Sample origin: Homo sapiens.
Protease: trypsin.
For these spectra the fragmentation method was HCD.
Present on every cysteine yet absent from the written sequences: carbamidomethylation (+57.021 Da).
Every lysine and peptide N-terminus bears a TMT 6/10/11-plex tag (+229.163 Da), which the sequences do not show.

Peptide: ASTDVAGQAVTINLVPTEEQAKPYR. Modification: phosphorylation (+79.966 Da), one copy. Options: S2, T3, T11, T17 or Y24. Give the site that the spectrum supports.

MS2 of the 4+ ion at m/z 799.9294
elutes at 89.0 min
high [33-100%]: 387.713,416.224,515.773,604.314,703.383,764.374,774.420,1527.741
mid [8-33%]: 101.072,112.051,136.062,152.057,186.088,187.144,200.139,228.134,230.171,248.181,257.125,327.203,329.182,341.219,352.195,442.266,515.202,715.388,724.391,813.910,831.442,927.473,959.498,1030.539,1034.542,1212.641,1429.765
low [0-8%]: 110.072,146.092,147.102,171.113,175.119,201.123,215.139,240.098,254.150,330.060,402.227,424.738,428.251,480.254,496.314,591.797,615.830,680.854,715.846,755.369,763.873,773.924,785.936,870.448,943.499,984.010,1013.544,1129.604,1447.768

The site of modification is Y24; the peptide is ASTDVAGQAVTINLVPTEEQAKPY[Phospho]R. A fit to y3 at 515.202 and y5 at 943.499 is obtained with Y24 and not with T17. Modification at Y24 explains y10^2 at 764.374, y11^2 at 813.910 and y10 at 1527.741; modification at T11 does not. A modification at Y24 accounts for b4 at 604.314, b5 at 703.383 and y10^2 at 764.374, whereas one at T3 does not.

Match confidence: 90%
Identified fragments: 101.072 -> Imm-Q | 171.113 -> int. VA | 175.119 -> y1 | 186.088 -> int. GQ | 187.144 -> int. TI-CO | 200.139 -> int. IN-CO | 201.123 -> int. VT | 215.139 -> int. TI | 228.134 -> int. IN | 230.171 -> tag ion | 257.125 -> int. AGQ | 327.203 -> int. NLV | 329.182 -> int. TIN | 341.219 -> int. INL | 428.251 -> int. VTIN | 442.266 -> int. TINL | 515.202 -> y3 | 591.797 -> y7-H2O^2 | 604.314 -> b4 | 703.383 -> b5 | 715.846 -> y9^2 | 755.369 -> y10-H2O^2 | 764.374 -> y10^2 | 774.420 -> b6 | 813.910 -> y11^2 | 831.442 -> b7 | 870.448 -> y12^2 | 927.473 -> y13^2 | 943.499 -> y5 | 959.498 -> b8 | 984.010 -> y14^2 | 1030.539 -> b9 | 1034.542 -> y15^2 | 1129.604 -> b10 | 1212.641 -> b11-H2O | 1527.741 -> y10